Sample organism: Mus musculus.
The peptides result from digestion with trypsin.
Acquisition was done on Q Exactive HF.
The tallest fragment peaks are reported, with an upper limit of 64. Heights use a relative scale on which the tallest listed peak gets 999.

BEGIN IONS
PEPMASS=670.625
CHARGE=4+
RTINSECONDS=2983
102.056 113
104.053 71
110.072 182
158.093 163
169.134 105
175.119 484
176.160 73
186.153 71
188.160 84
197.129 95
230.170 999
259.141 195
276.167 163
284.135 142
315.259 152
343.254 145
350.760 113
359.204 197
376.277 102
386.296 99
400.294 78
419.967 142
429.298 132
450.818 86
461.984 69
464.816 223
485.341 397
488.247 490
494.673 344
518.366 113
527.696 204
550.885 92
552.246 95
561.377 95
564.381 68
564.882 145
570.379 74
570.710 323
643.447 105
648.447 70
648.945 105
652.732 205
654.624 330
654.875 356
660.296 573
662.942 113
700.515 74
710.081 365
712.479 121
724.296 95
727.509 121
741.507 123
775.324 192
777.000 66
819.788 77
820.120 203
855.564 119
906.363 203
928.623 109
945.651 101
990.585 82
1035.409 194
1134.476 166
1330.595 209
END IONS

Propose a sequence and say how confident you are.
[+229.1629]-IK[+229.1629]VEK[+229.1629]PVVEMDGDEM[+15.9949]TR (firm, 98%)

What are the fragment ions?
102.06 → immonium E
104.05 → immonium M
158.09 → y1-NH3
175.12 → y1
230.17 → whole tag
259.14 → y2-NH3
276.17 → y2
315.26 → a1
343.25 → b1
350.76 → b2(2+)
359.20 → y3-CH4SO
400.29 → b3(2+)
429.30 → b5(3+)
464.82 → b4(2+)
488.25 → y4-CH4SO
494.67 → b7(3+)
527.70 → b8(3+)
552.25 → y4
570.71 → b9(3+)
643.45 → b5(2+)
652.73 → b11(3+)
654.62 → p-CH4SO(4+)
654.88 → p-CH4SO(4+) 13C
660.30 → y6-CH4SO
700.52 → b2
710.08 → b13(3+)
724.30 → y6
741.51 → b7(2+)
775.32 → y7-CH4SO
855.56 → b9(2+)
906.36 → y8-CH4SO
928.62 → b4
1035.41 → y9-CH4SO
1134.48 → y10-CH4SO
1330.60 → y12-CH4SO

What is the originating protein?
Isocitrate dehydrogenase [NADP], mitochondrial (Idh2, P54071), residues 44 to 60.

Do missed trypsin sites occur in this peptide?
It contains 1, located after K2.

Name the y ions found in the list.
y1, y2, y4 and y6.

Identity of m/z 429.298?
m/z 429.298 is identified as b5(3+), representing the first 5 residues (IKVEK), charge 3+.